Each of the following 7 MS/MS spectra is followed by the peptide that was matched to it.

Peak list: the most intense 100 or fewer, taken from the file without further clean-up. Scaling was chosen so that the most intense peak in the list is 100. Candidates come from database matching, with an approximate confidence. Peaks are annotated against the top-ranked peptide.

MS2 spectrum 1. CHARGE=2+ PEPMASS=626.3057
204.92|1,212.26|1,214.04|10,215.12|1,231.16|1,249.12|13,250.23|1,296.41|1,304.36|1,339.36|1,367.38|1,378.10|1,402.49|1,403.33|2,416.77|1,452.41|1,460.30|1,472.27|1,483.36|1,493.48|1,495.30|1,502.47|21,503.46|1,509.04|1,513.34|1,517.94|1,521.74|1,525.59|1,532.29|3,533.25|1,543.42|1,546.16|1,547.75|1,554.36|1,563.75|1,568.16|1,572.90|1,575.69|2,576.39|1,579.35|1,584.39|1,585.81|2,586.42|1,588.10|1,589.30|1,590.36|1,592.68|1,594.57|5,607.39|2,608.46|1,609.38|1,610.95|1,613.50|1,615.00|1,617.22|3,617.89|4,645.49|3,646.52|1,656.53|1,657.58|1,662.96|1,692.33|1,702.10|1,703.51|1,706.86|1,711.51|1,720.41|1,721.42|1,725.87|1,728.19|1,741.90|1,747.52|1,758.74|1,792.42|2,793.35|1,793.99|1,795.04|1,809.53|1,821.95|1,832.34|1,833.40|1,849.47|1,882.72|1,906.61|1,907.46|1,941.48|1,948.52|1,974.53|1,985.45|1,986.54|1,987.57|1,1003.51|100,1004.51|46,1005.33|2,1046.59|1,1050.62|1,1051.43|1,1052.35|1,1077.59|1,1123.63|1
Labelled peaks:
y4: 532.29
y5: 645.49
y8: 1003.51
y8²⁺: 502.47
y9²⁺: 575.69
b2: 249.12
parent-H2O²⁺: 617.22
y4 isotope: 533.25
y5 isotope: 646.52
y8 isotope: 1004.51
Call: TM(ox)PNFIEVER
Chance of being right: 99%
Calculated monoisotopic mass: 1250.5965 Da
Explained intensity: 76%
Backbone bonds with an ion: 4 of 9

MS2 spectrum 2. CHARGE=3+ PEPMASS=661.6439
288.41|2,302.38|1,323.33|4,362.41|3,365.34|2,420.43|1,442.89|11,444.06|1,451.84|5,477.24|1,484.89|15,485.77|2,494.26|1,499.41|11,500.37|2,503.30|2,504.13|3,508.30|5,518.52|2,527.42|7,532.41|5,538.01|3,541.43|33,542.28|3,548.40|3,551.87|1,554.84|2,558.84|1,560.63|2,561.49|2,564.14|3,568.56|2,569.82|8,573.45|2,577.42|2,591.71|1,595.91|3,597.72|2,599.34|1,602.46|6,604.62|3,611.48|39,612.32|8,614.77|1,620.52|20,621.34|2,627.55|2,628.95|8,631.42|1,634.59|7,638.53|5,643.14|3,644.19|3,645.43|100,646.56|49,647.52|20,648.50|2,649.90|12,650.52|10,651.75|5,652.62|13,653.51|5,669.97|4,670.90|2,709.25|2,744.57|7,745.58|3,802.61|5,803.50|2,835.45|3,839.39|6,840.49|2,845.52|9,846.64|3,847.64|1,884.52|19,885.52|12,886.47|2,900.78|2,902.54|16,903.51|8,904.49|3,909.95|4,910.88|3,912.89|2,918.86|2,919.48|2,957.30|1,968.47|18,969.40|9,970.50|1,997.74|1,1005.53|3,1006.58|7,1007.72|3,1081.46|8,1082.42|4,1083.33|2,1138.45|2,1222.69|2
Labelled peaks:
y3: 362.41
y4: 548.40
y5: 645.43
y6: 744.57
y7: 845.52
y8: 902.54
y8²⁺: 451.84
y9²⁺: 508.30
b7: 839.39
b8: 968.47
b8²⁺: 484.89
b9: 1081.46
b9²⁺: 541.43
b10: 1138.45
b10²⁺: 569.82
b11²⁺: 620.52
b12²⁺: 669.97
y8-H2O: 884.52
y8-H2O²⁺: 442.89
y9-H2O²⁺: 499.41
y12-H2O²⁺: 649.90
b11-H2O²⁺: 611.48
y5 isotope: 646.56
y6 isotope: 745.58
b7 isotope: 840.49
y7 isotope: 846.64
y8-H2O isotope: 885.52
y8 isotope: 903.51
b8 isotope: 969.40
b9 isotope: 1082.42
Call: M(ox)FKDEGDELGTVPWSQK
Chance of being right: 99%
Calculated monoisotopic mass: 1981.9091 Da
Explained intensity: 66%
Backbone bonds with an ion: 8 of 16

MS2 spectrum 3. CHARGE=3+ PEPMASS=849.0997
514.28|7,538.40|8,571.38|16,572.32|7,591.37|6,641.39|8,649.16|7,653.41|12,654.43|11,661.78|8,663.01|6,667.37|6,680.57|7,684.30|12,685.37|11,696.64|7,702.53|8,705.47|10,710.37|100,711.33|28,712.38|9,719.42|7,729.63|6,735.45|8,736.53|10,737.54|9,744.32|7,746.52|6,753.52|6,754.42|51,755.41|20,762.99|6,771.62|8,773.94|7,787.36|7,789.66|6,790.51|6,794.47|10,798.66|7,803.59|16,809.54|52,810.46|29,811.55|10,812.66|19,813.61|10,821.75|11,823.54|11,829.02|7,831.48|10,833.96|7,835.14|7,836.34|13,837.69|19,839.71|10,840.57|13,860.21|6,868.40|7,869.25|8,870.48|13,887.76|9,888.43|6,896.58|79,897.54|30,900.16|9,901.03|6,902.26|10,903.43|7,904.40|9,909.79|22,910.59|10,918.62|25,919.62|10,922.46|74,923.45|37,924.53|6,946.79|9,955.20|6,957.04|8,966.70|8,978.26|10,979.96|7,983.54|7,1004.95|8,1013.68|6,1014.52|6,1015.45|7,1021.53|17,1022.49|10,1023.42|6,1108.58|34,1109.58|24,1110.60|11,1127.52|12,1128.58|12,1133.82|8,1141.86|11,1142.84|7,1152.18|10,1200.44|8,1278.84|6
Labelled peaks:
y4: 538.40
y5: 653.41
y6: 710.37
y7: 809.54
y8: 922.46
y9: 1021.53
y10: 1108.58
y12: 1278.84
y17²⁺: 896.58
y18²⁺: 978.26
b5: 591.37
b6: 754.42
b13²⁺: 719.42
b14²⁺: 762.99
b15²⁺: 812.66
b16²⁺: 869.25
b17²⁺: 918.62
b15-H2O²⁺: 803.59
y6 isotope: 711.33
b6 isotope: 755.41
y7 isotope: 810.46
y8 isotope: 923.45
y9 isotope: 1022.49
y10 isotope: 1109.58
Call: LDKFSYPSSNQGLSVLVGDYLDK
Chance of being right: 99%
Calculated monoisotopic mass: 2544.2748 Da
Explained intensity: 50%
Backbone bonds with an ion: 10 of 22

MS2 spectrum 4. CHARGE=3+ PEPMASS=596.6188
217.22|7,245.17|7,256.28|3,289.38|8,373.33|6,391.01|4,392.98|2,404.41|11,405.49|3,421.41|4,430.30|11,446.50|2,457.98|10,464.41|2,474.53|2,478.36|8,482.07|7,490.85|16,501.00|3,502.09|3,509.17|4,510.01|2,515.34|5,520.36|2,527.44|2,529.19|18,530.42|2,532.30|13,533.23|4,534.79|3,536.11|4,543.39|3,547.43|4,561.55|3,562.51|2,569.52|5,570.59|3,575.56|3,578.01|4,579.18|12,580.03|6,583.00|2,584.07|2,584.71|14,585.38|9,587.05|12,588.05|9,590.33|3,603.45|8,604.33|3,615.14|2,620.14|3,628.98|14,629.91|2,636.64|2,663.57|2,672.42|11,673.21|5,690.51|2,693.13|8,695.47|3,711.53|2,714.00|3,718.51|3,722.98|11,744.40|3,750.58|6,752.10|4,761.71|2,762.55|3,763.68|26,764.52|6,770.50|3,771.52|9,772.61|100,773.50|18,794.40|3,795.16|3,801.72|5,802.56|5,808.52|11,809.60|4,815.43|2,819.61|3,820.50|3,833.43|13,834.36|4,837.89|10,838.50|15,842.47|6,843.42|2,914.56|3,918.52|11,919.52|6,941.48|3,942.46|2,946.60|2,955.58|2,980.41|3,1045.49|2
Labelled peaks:
y3: 404.41
y4: 532.30
y5: 603.45
y6: 718.51
y7: 833.43
y8: 980.41
y8²⁺: 490.85
y11²⁺: 672.42
y12²⁺: 722.98
y13²⁺: 772.61
y14²⁺: 837.89
b2: 245.17
b6: 695.47
b7: 808.52
b8: 955.58
b11²⁺: 628.98
b12²⁺: 693.13
y5-H2O: 585.38
a2: 217.22
y3 isotope: 405.49
y4 isotope: 533.23
y5 isotope: 604.33
b7 isotope: 809.60
y7 isotope: 834.36
Call: IMVTHLLM(ox)DDAQDNR
Chance of being right: 99%
Calculated monoisotopic mass: 1786.8342 Da
Explained intensity: 42%
Backbone bonds with an ion: 11 of 14

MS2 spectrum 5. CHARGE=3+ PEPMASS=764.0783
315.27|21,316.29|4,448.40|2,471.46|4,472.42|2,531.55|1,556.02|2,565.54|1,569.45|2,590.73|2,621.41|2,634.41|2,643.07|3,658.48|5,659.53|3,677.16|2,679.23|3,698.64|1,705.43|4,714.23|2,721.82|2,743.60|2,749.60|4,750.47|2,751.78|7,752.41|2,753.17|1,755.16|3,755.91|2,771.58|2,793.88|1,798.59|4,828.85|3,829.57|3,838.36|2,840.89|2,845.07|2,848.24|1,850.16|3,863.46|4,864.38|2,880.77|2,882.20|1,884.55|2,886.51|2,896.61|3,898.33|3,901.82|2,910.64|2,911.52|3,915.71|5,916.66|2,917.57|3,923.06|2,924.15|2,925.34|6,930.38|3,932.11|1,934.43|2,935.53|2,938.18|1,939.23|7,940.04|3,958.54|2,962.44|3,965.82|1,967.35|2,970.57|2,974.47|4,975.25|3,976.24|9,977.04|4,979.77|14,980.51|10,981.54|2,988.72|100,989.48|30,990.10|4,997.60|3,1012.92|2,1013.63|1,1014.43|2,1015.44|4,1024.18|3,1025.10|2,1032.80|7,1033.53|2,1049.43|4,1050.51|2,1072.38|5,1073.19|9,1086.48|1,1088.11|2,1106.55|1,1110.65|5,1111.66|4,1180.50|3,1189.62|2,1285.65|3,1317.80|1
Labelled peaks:
y3: 315.27
y5: 471.46
y6: 634.41
y7: 749.60
y8: 863.46
y9: 934.43
y10: 1049.43
y11: 1180.50
y18²⁺: 976.24
y19²⁺: 1032.80
b9: 997.60
b10: 1110.65
b10²⁺: 556.02
b16²⁺: 910.64
b17²⁺: 939.23
b18²⁺: 988.72
b18-H2O²⁺ or b9-H2O: 979.77
y5 isotope: 472.42
y7 isotope: 750.47
y8 isotope: 864.38
y10 isotope: 1050.51
b10 isotope: 1111.66
Call: LLITSMKPIIMDANDYGVPAK
Chance of being right: 99%
Calculated monoisotopic mass: 2289.2113 Da
Explained intensity: 47%
Backbone bonds with an ion: 12 of 20

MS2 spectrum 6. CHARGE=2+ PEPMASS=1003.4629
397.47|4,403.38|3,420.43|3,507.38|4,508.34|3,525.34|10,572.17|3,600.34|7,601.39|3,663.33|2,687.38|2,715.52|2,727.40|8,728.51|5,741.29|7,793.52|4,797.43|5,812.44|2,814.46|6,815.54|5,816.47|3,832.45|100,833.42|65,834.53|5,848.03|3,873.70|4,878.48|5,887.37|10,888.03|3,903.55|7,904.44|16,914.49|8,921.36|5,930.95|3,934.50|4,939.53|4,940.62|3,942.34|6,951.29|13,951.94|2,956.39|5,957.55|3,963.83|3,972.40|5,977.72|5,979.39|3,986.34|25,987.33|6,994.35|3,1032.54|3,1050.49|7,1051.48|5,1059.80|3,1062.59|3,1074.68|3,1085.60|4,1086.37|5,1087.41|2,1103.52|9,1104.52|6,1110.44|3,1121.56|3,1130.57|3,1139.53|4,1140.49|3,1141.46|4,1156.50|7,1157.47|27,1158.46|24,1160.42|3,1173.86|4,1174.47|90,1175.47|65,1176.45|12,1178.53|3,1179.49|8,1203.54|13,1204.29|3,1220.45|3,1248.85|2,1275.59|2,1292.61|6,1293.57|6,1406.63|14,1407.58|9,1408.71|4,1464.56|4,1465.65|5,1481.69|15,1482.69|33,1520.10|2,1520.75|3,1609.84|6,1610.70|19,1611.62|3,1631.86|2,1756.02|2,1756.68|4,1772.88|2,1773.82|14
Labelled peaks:
y4: 525.34
y7: 832.45
y8: 903.55
y9: 1050.49
y10: 1178.53
y11: 1292.61
y12: 1406.63
b5: 600.34
b8: 956.39
b9: 1103.52
b10: 1174.47
b13: 1481.69
b14: 1609.84
b15: 1772.88
y7-H2O: 814.46
y9-H2O: 1032.54
y11-NH3: 1275.59
y14-NH3: 1631.86
b8-NH3: 939.53
b10-H2O: 1156.50
b10-NH3: 1157.47
b5 isotope: 601.39
y7 isotope: 833.42
b8-NH3 isotope: 940.62
b8 isotope: 957.55
y9 isotope: 1051.48
b9 isotope: 1104.52
b10-NH3 isotope: 1158.46
b10 isotope: 1175.47
y11 isotope: 1293.57
y12 isotope: 1407.58
Call: ELDEINNQM(ox)APPLQYQS
Chance of being right: 99%
Calculated monoisotopic mass: 2004.9099 Da
Explained intensity: 58%
Backbone bonds with an ion: 9 of 16

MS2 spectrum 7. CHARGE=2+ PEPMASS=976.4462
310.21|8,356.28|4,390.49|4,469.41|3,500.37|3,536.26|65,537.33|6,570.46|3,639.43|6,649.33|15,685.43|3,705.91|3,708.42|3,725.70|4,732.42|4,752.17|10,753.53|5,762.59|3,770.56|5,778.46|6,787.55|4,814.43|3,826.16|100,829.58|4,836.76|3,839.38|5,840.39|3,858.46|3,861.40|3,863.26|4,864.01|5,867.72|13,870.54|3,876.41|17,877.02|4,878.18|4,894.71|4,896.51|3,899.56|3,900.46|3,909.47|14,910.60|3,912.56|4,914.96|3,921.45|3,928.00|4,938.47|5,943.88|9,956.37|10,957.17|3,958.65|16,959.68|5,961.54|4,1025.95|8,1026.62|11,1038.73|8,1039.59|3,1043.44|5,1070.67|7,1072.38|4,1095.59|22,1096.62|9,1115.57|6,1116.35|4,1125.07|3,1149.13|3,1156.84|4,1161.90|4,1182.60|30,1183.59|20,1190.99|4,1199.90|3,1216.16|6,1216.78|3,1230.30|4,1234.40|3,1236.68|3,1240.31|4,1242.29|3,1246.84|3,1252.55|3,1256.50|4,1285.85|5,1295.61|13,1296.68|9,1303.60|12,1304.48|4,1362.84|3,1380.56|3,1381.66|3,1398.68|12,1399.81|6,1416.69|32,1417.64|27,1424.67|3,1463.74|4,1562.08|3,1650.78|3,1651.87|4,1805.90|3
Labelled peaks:
y2: 310.21
y4: 536.26
y5: 649.33
y6: 778.46
y7: 909.47
y9: 1095.59
y10: 1182.60
y11: 1295.61
y12: 1424.67
y14: 1650.78
y14²⁺: 826.16
y15²⁺: 876.41
b10: 1043.44
b12: 1303.60
b13: 1416.69
y15-H2O²⁺: 867.72
b8-H2O: 839.38
b9-H2O: 896.51
b13-H2O: 1398.68
a5: 500.37
y4 isotope: 537.33
b8-H2O isotope: 840.39
y7 isotope: 910.60
y9 isotope: 1096.62
y10 isotope: 1183.59
y11 isotope: 1296.68
b12 isotope: 1304.48
b13-H2O isotope: 1399.81
b13 isotope: 1417.64
Call: EATPEELSGEMELPEYK
Chance of being right: 99%
Calculated monoisotopic mass: 1950.8768 Da
Explained intensity: 60%
Backbone bonds with an ion: 11 of 16

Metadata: The study's record names Bathymodiolus thermophilus and Bathymodiolus azoricus. The sample: material: gill tissue. Protease used: trypsin. Fragments were measured at unit resolution, so match them within 0.5 m/z.